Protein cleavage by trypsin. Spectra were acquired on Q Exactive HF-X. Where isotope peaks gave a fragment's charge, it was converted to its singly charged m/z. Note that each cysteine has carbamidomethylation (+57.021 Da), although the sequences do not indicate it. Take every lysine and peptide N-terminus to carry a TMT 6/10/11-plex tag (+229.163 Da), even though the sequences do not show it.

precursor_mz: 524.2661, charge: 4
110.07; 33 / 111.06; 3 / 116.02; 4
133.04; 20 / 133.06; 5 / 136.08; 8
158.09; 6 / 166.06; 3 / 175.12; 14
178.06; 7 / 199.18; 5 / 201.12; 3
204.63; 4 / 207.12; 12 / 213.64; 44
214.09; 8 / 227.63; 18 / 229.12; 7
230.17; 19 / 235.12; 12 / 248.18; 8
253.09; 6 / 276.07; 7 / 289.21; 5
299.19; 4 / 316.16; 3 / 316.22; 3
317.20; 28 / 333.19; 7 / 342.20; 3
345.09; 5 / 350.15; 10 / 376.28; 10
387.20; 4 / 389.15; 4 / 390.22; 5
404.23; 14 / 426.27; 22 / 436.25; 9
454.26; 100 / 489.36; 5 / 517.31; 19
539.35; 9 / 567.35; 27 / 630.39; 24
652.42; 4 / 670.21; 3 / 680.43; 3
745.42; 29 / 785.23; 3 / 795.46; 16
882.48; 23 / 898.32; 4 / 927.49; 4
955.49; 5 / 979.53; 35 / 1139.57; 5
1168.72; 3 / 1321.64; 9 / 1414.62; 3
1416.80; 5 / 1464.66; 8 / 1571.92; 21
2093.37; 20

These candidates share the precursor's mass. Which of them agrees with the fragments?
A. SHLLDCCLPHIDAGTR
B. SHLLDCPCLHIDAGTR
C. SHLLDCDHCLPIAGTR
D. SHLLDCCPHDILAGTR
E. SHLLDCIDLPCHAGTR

D, peptide SHLLDCCPHDILAGTR. Counting the matched b and y ions gives 13 for A, 13 for B, 13 for C, 18 for D and 12 for E.

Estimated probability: 99%
Ion assignments: 110.07 -> immonium H, 133.04 -> immonium C(cam), 158.09 -> y1-NH3, 175.12 -> y1, 201.12 -> LD-CO internal, 207.12 -> PH-CO internal, 227.63 -> b2++, 229.12 -> LD internal, 230.17 -> whole tag, 235.12 -> PH internal, 253.09 -> HD internal, 276.07 -> DC internal, 289.21 -> a1, 316.16 -> y3-NH3, 317.20 -> b1, 333.19 -> y3, 342.20 -> LLD internal, 350.15 -> PHD internal, 387.20 -> y4-NH3, 389.15 -> LDC internal, 404.23 -> y4, 426.27 -> a2, 436.25 -> b2-H2O, 454.26 -> b2, 517.31 -> y5, 539.35 -> a3, 567.35 -> b3, 630.39 -> y6, 680.43 -> b4, 745.42 -> y7, 795.46 -> b5, 882.48 -> y8, 927.49 -> a6, 955.49 -> b6, 979.53 -> y9, 1139.57 -> y10, 1414.62 -> y12, 1464.66 -> b10